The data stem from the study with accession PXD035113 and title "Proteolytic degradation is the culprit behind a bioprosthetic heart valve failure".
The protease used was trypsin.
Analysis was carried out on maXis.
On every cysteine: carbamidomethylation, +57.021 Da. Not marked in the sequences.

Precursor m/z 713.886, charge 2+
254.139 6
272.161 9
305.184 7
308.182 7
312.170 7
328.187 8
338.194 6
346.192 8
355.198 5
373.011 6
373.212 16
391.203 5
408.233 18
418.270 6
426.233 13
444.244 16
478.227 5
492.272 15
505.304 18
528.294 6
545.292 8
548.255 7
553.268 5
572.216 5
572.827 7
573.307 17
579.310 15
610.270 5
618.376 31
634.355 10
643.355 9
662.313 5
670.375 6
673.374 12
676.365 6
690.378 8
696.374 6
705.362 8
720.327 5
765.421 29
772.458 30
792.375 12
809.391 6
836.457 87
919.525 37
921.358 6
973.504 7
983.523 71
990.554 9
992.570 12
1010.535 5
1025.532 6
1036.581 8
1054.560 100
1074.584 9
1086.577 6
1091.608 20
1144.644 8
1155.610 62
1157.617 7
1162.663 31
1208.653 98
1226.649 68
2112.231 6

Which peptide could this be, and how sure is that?
1. SIATAFAM[Oxidation]LSLGTK: very strong, 99%

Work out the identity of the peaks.
272.161 (b3), 305.184 (y3), 355.198 (b4-H2O), 373.212 (b4), 418.270 (y4), 426.233 (b5-H2O), 444.244 (b5), 492.272 (y9(2+)), 505.304 (y5), 573.307 (b6-H2O), 618.376 (y6), 670.375 (y13(2+)), 705.362 (prec-NH3(2+)), 765.421 (y7), 772.458 (y8-CH4SO), 809.391 (b8), 836.457 (y8), 919.525 (y9-CH4SO), 983.523 (y9), 1054.560 (y10), 1091.608 (y11-CH4SO), 1155.610 (y11), 1208.653 (y12-H2O), 1226.649 (y12)

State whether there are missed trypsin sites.
Count: 0.

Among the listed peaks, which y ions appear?
y3, y4, y5, y6, y7, y8, y9, y10, y11, y12 and y13.

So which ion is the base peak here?
Ion y10 is the peak at m/z 1054.560: the last 10 residues (AFAMLSLGTK), charge 1+.